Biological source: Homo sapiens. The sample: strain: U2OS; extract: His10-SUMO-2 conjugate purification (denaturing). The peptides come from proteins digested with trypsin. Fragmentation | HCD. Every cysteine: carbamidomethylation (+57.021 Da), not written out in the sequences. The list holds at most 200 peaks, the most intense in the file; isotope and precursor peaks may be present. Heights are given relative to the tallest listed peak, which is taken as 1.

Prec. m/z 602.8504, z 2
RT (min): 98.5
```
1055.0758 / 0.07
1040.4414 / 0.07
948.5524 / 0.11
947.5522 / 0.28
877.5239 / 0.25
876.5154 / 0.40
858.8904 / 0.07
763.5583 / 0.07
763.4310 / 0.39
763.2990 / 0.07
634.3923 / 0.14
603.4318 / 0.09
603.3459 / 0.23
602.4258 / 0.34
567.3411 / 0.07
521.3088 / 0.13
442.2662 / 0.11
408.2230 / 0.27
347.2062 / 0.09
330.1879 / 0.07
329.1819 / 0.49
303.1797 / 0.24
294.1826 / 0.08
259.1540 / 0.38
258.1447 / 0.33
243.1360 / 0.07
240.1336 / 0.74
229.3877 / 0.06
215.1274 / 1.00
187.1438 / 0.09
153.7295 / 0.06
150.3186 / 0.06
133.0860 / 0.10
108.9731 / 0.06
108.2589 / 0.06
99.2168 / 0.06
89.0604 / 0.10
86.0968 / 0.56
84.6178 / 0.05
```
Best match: [+43.0058]-TLALEIINFK (0.99)
Modifications: carbamylation on the N-terminus
Molecular formula: C56H93N13O16
Calculated mass: 1203.6863 Da
Intensity explained: 56%
Cleavages seen: 7 of 9
Protein: Poly [ADP-ribose] polymerase tankyrase-1 (TNKS, O95271)
Location: 508-517
Protein's organism: Homo sapiens
Observed mass: 1203.686 Da
Ion assignments: 86.10 is L/I immonium | 240.13 is b2-18 | 243.14 is int. LE | 258.14 is b2 | 294.18 is y2 | 329.18 is b3 | 330.19 is b3+i | 408.22 is y3 | 442.27 is b4 | 521.31 is y4 | 634.39 is y5 | 763.43 is y6 | 876.52 is y7 | 877.52 is y7+i | 947.55 is y8 | 948.55 is y8+i